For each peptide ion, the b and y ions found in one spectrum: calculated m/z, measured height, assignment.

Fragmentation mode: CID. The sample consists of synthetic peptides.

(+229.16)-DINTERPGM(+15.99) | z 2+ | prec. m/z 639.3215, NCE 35
223.075 : 2 (y2)
320.127 : 18 (y3)
345.197 : 30 (b1)
410.685 : 2 (y7++)
458.281 : 18 (b2)
467.227 : 3 (y8++)
476.229 : 17 (y4)
479.761 : 100 (b6++)
528.288 : 6 (b7++)
556.799 : 17 (b8++)
572.324 : 49 (b3)
605.271 : 12 (y5)
673.372 : 9 (b4)
706.319 : 6 (y6)
802.414 : 41 (b5)
820.362 : 15 (y7)
933.446 : 19 (y8)
958.516 : 9 (b6)
1055.568 : 2 (b7)

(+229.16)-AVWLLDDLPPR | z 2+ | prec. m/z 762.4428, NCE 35
272.172 : 3 (y2)
301.207 : 8 (b1)
369.224 : 10 (y3)
400.276 : 11 (b2)
482.309 : 100 (y4)
586.355 : 9 (b3)
597.336 : 18 (y5)
699.439 : 14 (b4)
712.362 : 6 (y6)
812.523 : 8 (b5)
825.446 : 5 (y7)
927.550 : 26 (b6)
938.531 : 7 (y8)
1042.577 : 95 (b7)
1124.610 : 13 (y9)
1155.661 : 14 (b8)
1223.678 : 7 (y10)

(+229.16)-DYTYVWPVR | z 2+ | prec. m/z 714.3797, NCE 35
274.187 : 1 (y2)
345.197 : 35 (b1)
371.240 : 15 (y3)
508.260 : 13 (b2)
557.319 : 22 (y4)
609.308 : 17 (b3)
656.388 : 14 (y5)
772.371 : 45 (b4)
819.451 : 19 (y6)
871.440 : 100 (b5)
920.499 : 25 (y7)
1057.519 : 63 (b6)
1083.562 : 47 (y8)
1154.572 : 6 (b7)
1253.640 : 17 (b8)

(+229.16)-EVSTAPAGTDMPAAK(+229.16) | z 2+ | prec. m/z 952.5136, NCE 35
359.213 : 13 (b1)
376.276 : 10 (y1)
447.313 : 8 (y2)
458.281 : 14 (b2)
518.350 : 2 (y3)
545.313 : 12 (b3)
615.403 : 37 (y4)
629.837 : 3 (y11++)
646.361 : 28 (b4)
717.398 : 69 (b5)
746.443 : 64 (y5)
814.451 : 2 (b6)
861.470 : 7 (y6)
885.488 : 10 (b7)
942.509 : 1 (b8)
962.518 : 3 (y7)
1019.539 : 13 (y8)
1043.557 : 3 (b9)
1090.576 : 5 (y9)
1158.584 : 45 (b10)
1187.629 : 100 (y10)
1258.666 : 15 (y11)
1289.625 : 15 (b11)
1359.714 : 8 (y12)
1446.746 : 14 (y13)
1457.714 : 4 (b13)
1528.751 : 7 (b14)
1545.814 : 7 (y14)

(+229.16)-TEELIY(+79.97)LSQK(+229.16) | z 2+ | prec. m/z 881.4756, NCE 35
331.218 : 16 (b1)
376.276 : 49 (y1)
460.260 : 50 (b2)
504.334 : 32 (y2)
589.303 : 100 (b3)
591.366 : 67 (y3)
702.387 : 94 (b4)
704.450 : 54 (y4)
716.370 : 1 (y9++)
815.471 : 93 (b5)
947.480 : 85 (y5)
1058.501 : 53 (b6)
1060.564 : 62 (y6)
1171.585 : 52 (b7)
1173.648 : 92 (y7)
1258.617 : 6 (b8)
1302.691 : 16 (y8)
1386.676 : 20 (b9)
1431.733 : 5 (y9)

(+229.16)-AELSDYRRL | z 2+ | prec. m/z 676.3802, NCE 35
288.203 : 2 (y2)
301.207 : 1 (b1)
430.250 : 7 (b2)
532.782 : 2 (b7++)
543.334 : 2 (b3)
607.367 : 22 (y4)
610.833 : 100 (b8++)
630.366 : 3 (b4)
745.393 : 44 (b5)
908.456 : 1 (b6)
922.510 : 3 (y7)
1064.557 : 4 (b7)